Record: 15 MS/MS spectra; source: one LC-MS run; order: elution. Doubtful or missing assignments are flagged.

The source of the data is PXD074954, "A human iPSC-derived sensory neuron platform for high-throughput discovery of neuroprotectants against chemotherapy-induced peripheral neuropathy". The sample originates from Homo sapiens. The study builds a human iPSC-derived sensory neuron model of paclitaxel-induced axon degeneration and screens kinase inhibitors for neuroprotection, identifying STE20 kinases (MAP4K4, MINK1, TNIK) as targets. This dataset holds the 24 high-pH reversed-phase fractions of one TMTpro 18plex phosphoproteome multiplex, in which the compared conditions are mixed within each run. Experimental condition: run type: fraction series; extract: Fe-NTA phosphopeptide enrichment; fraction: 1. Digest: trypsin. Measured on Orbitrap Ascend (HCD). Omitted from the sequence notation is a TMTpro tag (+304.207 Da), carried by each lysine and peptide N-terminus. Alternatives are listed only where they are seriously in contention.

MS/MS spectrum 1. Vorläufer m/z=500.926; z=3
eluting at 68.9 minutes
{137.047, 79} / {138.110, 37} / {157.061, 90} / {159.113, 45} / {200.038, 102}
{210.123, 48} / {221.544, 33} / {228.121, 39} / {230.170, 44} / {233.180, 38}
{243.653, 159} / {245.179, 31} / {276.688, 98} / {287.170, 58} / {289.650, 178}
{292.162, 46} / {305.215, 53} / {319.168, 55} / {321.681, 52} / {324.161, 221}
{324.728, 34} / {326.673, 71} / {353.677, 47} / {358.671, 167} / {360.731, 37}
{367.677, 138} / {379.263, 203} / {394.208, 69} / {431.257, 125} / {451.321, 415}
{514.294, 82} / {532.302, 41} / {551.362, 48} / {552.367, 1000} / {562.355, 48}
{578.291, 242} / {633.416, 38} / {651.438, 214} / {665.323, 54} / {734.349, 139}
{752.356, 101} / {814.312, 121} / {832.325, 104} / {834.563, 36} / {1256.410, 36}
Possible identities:
  GS[Phospho]M[Oxidation]SSVTK [95%]
Cleavages seen: 3 of 7
Explained peaks: 451.321 (y1), 552.367 (y2), 276.688 (y2++), 651.438 (y3), 633.416 (y3-H2O), 360.731 (y4-H2O++), 431.257 (b2-H3PO4), 578.291 (b3-H3PO4), 665.323 (b4-H3PO4), 752.356 (b5-H3PO4), 832.325 (b5-H2O), 305.215 (intact tag)

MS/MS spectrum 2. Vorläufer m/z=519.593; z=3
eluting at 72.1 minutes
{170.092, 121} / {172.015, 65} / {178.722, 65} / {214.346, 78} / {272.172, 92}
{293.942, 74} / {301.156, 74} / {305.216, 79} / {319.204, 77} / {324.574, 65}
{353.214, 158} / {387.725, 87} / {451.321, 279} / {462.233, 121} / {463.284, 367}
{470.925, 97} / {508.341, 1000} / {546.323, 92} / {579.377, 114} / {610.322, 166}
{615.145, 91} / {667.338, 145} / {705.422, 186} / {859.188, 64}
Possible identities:
  TGM[Oxidation]GSGS[Phospho]AGK [80%]
  TGM[Oxidation]GS[Phospho]GSAGK [15%]
The site of the modification is ambiguous.
Explained peaks for the first candidate: 451.321 (y1), 508.341 (y2), 579.377 (y3), 463.284 (b2), 610.322 (b3), 667.338 (b4), 705.422 (y5-H3PO4), 353.214 (y5-H3PO4++), 546.323 (b3-CH4SO), 305.216 (intact tag)

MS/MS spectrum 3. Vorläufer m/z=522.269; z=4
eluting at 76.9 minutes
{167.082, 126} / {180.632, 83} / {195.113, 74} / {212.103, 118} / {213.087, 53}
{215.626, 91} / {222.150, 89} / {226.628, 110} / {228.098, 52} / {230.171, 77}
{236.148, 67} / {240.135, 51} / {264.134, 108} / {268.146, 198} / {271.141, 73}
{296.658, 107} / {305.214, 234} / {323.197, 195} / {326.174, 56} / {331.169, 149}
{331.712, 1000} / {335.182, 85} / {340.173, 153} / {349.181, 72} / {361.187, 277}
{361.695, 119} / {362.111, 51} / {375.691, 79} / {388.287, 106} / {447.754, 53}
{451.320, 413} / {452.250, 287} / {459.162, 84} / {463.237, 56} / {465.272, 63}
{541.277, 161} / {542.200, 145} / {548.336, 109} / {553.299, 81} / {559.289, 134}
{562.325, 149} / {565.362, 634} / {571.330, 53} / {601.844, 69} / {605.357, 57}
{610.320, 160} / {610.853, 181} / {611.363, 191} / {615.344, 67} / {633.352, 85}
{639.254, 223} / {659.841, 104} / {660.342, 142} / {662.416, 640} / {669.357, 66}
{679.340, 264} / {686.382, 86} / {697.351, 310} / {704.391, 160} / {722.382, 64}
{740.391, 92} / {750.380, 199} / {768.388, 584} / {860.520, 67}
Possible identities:
  M[Oxidation]TGSAPPPS[Phospho]PTPNK [90%]
  M[Oxidation]TGSAPPPSPT[Phospho]PNK [10%]
The site of the modification is ambiguous.
Cleavages seen: 9 of 13
Explained peaks for the first candidate: 451.320 (y1), 565.362 (y2), 662.416 (y3), 331.712 (y3++), 860.520 (y5), 659.841 (y9++), 452.250 (b1), 553.299 (b2), 610.320 (b3), 697.351 (b4), 768.388 (b5), 548.336 (y2-NH3), 323.197 (y3-NH3++), 465.272 (y6-H3PO4++), 562.325 (y8-H3PO4++), 610.853 (y9-H3PO4++), 633.352 (b4-CH4SO), 679.340 (b4-H2O), 704.391 (b5-CH4SO), 750.380 (b5-H2O), 669.357 (a4), 740.391 (a5), 195.113 (PP internal), 212.103 (PN internal), 362.111 (PPS[Phospho] internal), 459.162 (PPPS[Phospho] internal), 305.214 (intact tag), 660.342 (y9++ iso1)

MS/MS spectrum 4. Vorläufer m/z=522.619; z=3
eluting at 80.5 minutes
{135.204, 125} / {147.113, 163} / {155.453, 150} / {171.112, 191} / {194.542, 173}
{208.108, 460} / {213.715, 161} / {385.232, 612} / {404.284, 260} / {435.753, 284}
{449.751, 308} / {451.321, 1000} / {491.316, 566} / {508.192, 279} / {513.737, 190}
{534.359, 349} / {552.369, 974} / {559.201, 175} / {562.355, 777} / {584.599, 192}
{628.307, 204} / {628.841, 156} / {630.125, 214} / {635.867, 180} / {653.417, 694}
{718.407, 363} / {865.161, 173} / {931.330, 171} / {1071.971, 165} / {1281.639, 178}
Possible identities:
  VSASS[Phospho]PTTK [85%]
  VSAS[Phospho]SPTTK [10%]
The site of the modification is ambiguous.
Cleavages seen: 6 of 8
Explained peaks for the first candidate: 451.321 (y1), 552.369 (y2), 653.417 (y3), 404.284 (b1), 491.316 (b2), 562.355 (b3), 718.407 (b5-H3PO4), 534.359 (a3)

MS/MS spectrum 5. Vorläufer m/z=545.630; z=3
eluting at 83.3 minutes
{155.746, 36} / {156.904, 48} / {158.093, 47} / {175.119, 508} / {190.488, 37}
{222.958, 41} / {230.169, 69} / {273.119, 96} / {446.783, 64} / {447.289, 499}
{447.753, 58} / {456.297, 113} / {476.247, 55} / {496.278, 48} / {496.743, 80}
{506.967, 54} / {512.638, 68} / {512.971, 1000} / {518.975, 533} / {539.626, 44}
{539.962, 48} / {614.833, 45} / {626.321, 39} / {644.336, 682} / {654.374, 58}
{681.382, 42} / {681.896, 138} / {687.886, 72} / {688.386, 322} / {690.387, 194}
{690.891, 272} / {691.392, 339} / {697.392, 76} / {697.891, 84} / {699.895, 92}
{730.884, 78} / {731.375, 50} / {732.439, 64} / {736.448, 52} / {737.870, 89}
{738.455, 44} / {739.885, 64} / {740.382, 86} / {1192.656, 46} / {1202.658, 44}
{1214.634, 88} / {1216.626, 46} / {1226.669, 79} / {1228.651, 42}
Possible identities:
  SKS[Phospho]PASVDR [60%]
  S[Phospho]KSPASVDR [30%]
The site of the modification is ambiguous.
Explained peaks for the first candidate: 175.119 (y1), 476.247 (y4), 644.336 (y6), 496.278 (b3++), 730.884 (b8++), 158.093 (y1-NH3), 273.119 (y2-NH3), 626.321 (y6-H2O), 447.289 (b3-H3PO4++), 1228.651 (b6-H2O), 614.833 (b6-H2O++), 681.896 (b8-H3PO4++), 512.971 (p-H3PO4+++), 539.626 (p-H2O+++), 539.962 (p-H2O+++ iso1)

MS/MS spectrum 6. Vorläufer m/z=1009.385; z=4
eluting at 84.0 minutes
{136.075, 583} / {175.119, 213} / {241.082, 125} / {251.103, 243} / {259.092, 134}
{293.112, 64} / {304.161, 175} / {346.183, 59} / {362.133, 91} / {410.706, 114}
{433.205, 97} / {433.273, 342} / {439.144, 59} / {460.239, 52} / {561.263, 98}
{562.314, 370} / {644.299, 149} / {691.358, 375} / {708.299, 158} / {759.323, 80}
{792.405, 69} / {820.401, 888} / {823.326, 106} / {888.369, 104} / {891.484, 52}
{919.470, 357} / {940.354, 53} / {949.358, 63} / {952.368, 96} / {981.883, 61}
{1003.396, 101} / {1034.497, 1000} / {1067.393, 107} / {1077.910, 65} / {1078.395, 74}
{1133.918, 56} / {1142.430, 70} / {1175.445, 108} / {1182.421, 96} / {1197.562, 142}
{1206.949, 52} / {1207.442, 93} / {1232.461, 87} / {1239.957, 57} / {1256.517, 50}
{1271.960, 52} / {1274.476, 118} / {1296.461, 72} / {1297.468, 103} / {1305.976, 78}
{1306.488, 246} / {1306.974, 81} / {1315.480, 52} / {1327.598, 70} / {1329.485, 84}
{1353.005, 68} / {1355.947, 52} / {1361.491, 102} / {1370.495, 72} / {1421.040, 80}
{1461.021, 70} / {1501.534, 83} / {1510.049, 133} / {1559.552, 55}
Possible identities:
  QEEEVDYES[Phospho]EEEEEREGEENDDEDM[Oxidation]QEER [99%]
Cleavages seen: 20 of 28
Explained peaks: 175.119 (y1), 304.161 (y2), 433.205 (y3), 561.263 (y4), 708.299 (y5), 823.326 (y6), 952.368 (y7), 1067.393 (y8), 1182.421 (y9), 1296.461 (y10), 1077.910 (y17++), 1142.430 (y18++), 1206.949 (y19++), 433.273 (b1), 562.314 (b2), 691.358 (b3), 820.401 (b4), 919.470 (b5), 1034.497 (b6), 1197.562 (b7), 644.299 (y5-CH4SO), 759.323 (y6-CH4SO), 888.369 (y7-CH4SO), 1003.396 (y8-CH4SO), 1232.461 (y10-CH4SO), 940.354 (y15-NH3++), 1133.918 (y18-NH3++), 1305.976 (y21-H3PO4++), 1370.495 (y22-H3PO4++), 1256.517 (b18-H3PO4++), 792.405 (a4), 241.082 (EE-H2O internal), 259.092 (EE internal), 293.112 (YE internal), 136.075 (immonium Y), 1207.442 (y19++ iso1), 1297.468 (y10 iso1)

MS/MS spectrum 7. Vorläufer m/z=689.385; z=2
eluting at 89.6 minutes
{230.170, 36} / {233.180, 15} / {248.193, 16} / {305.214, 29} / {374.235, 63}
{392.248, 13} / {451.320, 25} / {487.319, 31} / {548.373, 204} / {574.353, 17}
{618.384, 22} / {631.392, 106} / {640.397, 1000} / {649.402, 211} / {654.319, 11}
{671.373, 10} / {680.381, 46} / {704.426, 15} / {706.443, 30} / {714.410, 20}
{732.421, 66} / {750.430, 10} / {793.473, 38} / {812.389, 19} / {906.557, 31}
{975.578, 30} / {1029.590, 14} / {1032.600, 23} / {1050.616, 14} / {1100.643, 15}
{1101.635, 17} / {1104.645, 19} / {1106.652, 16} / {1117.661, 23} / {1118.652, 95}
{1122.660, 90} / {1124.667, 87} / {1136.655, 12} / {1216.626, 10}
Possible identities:
  S[Phospho]LSGTPK [99%]
Cleavages seen: 5 of 6
Explained peaks: 451.320 (y1), 548.373 (y2), 706.443 (y4), 793.473 (y5), 906.557 (y6), 487.319 (b2-H3PO4), 574.353 (b3-H3PO4), 654.319 (b3-H2O), 732.421 (b5-H3PO4), 812.389 (b5-H2O), 640.397 (p-H3PO4++), 680.381 (p-H2O++), 305.214 (intact tag)

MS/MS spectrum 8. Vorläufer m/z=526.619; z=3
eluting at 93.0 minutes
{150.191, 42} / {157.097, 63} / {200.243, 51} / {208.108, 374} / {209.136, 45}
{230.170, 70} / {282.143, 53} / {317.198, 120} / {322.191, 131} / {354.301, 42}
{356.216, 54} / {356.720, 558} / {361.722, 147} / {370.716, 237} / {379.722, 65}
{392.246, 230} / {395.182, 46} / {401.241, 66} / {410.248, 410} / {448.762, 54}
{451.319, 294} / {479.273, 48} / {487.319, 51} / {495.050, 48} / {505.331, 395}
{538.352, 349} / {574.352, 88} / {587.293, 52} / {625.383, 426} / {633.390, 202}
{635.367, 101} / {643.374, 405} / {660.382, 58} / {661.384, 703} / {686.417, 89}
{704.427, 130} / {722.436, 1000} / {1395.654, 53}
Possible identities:
  SLSS[Phospho]PPSSK [80%]
  SLS[Phospho]SPPSSK [15%]
The site of the modification is ambiguous.
Explained peaks for the first candidate: 451.319 (y1), 538.352 (y2), 625.383 (y3), 722.436 (y4), 361.722 (y4++), 410.248 (y5++), 392.246 (b1), 505.331 (b2), 704.427 (y4-H2O), 401.241 (y5-H2O++), 487.319 (b2-H2O), 574.352 (b3-H2O), 661.384 (b4-H3PO4), 282.143 (PPS internal)

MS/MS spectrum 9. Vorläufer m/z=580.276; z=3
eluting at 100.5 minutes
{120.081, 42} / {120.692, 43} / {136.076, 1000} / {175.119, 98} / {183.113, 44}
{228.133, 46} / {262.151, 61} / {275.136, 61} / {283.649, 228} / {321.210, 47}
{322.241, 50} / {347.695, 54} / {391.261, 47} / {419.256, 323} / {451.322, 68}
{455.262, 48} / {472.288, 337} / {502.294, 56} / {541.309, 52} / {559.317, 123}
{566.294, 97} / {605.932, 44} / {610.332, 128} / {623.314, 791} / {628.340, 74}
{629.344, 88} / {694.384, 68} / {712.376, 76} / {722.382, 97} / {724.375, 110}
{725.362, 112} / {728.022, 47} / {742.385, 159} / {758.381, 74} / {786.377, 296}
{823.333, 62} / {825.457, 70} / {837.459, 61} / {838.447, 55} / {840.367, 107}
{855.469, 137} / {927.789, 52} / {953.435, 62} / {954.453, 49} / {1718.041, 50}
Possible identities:
  NM[Oxidation]GYLNS[Phospho]SPLSR [50%]
  NM[Oxidation]GYLNSS[Phospho]PLSR [45%]
The site of the modification is ambiguous.
Explained peaks for the first candidate: 175.119 (y1), 262.151 (y2), 472.288 (y4), 559.317 (y5), 840.367 (y7), 419.256 (b1), 566.294 (b2), 623.314 (b3), 786.377 (b4), 455.262 (y4-NH3), 228.133 (y4-NH3++), 541.309 (y5-H2O), 628.340 (y6-H3PO4), 742.385 (y7-H3PO4), 823.333 (y7-NH3), 855.469 (y8-H3PO4), 502.294 (b2-CH4SO), 722.382 (b4-CH4SO), 391.261 (a1), 758.381 (a4), 136.076 (immonium Y)

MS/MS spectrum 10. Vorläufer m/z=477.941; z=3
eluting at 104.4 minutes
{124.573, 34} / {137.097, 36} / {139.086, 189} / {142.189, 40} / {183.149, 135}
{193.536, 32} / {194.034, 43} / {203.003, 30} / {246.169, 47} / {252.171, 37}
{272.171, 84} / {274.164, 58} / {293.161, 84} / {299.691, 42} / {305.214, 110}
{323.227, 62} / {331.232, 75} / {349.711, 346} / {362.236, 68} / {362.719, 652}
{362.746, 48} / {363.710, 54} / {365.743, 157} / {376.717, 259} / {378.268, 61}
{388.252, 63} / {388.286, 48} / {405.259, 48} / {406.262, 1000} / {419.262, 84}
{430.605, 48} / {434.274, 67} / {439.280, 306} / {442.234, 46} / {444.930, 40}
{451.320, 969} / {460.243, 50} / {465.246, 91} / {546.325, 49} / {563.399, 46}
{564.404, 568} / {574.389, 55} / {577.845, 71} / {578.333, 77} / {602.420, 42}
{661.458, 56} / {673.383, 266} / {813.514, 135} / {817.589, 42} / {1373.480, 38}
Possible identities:
  TPTS[Phospho]PLK [90%]
Cleavages seen: 4 of 6
Explained peaks: 451.320 (y1), 564.404 (y2), 661.458 (y3), 331.232 (y3++), 406.262 (b1), 365.743 (y4-H3PO4++), 673.383 (b4-H3PO4), 378.268 (a1), 305.214 (intact tag)

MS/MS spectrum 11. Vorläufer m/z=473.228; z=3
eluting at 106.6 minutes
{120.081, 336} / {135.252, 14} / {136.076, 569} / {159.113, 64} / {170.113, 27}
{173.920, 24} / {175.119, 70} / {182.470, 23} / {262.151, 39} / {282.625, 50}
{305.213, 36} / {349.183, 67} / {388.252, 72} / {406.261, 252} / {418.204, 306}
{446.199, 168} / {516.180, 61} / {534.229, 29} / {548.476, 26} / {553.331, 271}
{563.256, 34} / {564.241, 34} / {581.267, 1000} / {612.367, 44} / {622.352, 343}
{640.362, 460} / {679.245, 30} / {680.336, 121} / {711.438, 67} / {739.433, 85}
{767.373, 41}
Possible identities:
  TFSVYS[Phospho]SSR [95%]
  TFSVYSS[Phospho]SR [5%]
The site of the modification is ambiguous.
Cleavages seen: 8 of 8
Explained peaks for the first candidate: 175.119 (y1), 262.151 (y2), 349.183 (y3), 516.180 (y4), 679.245 (y5), 406.261 (b1), 553.331 (b2), 640.362 (b3), 739.433 (b4), 418.204 (y4-H3PO4), 581.267 (y5-H3PO4), 680.336 (y6-H3PO4), 767.373 (y7-H3PO4), 622.352 (b3-H2O), 612.367 (a3), 711.438 (a4), 120.081 (immonium F), 136.076 (immonium Y), 305.213 (intact tag)

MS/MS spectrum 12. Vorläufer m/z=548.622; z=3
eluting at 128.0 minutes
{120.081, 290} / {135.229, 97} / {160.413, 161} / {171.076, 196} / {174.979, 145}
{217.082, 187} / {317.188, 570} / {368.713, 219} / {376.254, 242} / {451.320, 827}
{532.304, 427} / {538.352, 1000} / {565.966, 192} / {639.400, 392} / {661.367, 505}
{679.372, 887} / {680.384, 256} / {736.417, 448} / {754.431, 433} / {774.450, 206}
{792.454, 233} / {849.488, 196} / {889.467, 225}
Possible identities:
  ASS[Phospho]FLDTSK [60%]
  AS[Phospho]SFLDTSK [40%]
The site of the modification is ambiguous.
Explained peaks for the first candidate: 451.320 (y1), 538.352 (y2), 639.400 (y3), 754.431 (y4), 376.254 (b1), 736.417 (y4-H2O), 368.713 (y4-H2O++), 532.304 (b3-H3PO4), 679.372 (b4-H3PO4), 792.454 (b5-H3PO4), 217.082 (DT internal), 120.081 (immonium F)

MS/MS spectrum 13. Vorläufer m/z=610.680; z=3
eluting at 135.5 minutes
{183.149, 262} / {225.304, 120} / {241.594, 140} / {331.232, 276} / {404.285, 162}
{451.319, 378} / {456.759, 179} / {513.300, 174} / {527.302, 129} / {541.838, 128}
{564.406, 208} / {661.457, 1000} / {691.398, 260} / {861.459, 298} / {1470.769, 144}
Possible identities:
  VASETS[Phospho]PLPLK [85%]
  VASET[Phospho]SPLPLK [10%]
The site of the modification is ambiguous.
Cleavages seen: 5 of 10
Explained peaks for the first candidate: 451.319 (y1), 564.406 (y2), 661.457 (y3), 331.232 (y3++), 404.285 (b1), 691.398 (b4), 861.459 (b6-H3PO4)

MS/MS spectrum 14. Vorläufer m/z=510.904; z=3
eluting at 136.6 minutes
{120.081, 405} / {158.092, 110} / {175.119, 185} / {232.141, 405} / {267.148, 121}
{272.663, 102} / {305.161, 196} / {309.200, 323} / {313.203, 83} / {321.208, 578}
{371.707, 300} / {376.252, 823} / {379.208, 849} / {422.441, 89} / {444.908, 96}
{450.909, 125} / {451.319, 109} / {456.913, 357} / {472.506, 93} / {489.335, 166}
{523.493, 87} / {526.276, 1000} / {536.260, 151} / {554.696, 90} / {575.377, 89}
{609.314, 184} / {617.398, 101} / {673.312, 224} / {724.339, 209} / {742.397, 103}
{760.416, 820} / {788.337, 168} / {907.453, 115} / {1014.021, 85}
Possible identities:
  AISS[Phospho]DM[Oxidation]FFGR [70%]
  AIS[Phospho]SDM[Oxidation]FFGR [30%]
The site of the modification is ambiguous.
Explained peaks for the first candidate: 175.119 (y1), 232.141 (y2), 379.208 (y3), 526.276 (y4), 673.312 (y5), 788.337 (y6), 376.252 (b1), 489.335 (b2), 158.092 (y1-NH3), 609.314 (y5-CH4SO), 724.339 (y6-CH4SO), 760.416 (b5-H3PO4), 907.453 (b6-H3PO4), 120.081 (immonium F)

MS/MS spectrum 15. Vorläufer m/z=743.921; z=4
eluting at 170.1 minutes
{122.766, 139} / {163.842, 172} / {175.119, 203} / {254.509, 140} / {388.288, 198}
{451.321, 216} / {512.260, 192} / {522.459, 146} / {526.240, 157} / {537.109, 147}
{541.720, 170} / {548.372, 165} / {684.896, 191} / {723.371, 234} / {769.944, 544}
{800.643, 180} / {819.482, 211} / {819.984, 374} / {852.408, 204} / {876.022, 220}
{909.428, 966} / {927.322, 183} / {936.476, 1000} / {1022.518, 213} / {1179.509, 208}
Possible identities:
  EASMEGIVTIVGLKPETTYAVR [90%]
Cleavages seen: 10 of 21
Explained peaks: 175.119 (y1), 936.476 (y8), 684.896 (y9++), 769.944 (y11++), 819.482 (y12++), 876.022 (y13++), 723.371 (b4), 852.408 (b5), 909.428 (b6), 1022.518 (b7), 819.984 (y12++ iso1)